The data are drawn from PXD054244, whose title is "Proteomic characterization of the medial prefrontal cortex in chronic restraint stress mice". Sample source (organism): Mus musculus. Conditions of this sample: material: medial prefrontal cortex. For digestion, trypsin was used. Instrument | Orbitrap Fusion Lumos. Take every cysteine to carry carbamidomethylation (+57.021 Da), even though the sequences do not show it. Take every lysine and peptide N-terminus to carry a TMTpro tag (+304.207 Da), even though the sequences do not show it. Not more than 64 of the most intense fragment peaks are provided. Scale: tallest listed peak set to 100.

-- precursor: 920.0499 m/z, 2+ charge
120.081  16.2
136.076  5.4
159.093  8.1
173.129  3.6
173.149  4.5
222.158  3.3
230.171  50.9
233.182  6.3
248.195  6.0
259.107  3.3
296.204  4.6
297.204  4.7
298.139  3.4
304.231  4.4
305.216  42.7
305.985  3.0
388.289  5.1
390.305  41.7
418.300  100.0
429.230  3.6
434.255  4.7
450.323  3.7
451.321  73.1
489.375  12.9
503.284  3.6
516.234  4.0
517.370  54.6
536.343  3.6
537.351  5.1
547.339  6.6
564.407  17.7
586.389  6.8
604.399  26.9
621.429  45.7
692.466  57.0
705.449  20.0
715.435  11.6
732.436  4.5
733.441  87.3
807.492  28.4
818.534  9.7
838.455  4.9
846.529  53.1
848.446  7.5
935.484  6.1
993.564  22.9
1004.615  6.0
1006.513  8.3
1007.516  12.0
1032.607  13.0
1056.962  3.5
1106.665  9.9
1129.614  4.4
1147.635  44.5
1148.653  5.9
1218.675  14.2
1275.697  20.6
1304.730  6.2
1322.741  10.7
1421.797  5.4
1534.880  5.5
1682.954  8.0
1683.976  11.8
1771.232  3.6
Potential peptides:
* LVSELWDAGIK: 99%
Elemental formula: C73[13C]14H141N15[15N]4O23; Calculated monoisotopic mass: 1838.0799 Da; Intensity explained: 78%; Backbone bonds with an ion: 10 of 10; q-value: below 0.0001; Protein's organism: Mus musculus
Matched peaks:
451.321	y1
564.407	y2
621.429	y3
692.466	y4
807.492	y5
993.564	y6
1106.665	y7
1322.741	y9
1421.797	y10
418.300	b1
517.370	b2
604.399	b3
733.441	b4
846.529	b5
1032.607	b6
1147.635	b7
1218.675	b8
1275.697	b9
1304.730	y9-18
586.389	b3-18
715.435	b4-18
390.305	a1
489.375	a2
705.449	a4
818.534	a5
1004.615	a6
159.093	imm(W)
305.216	intact tag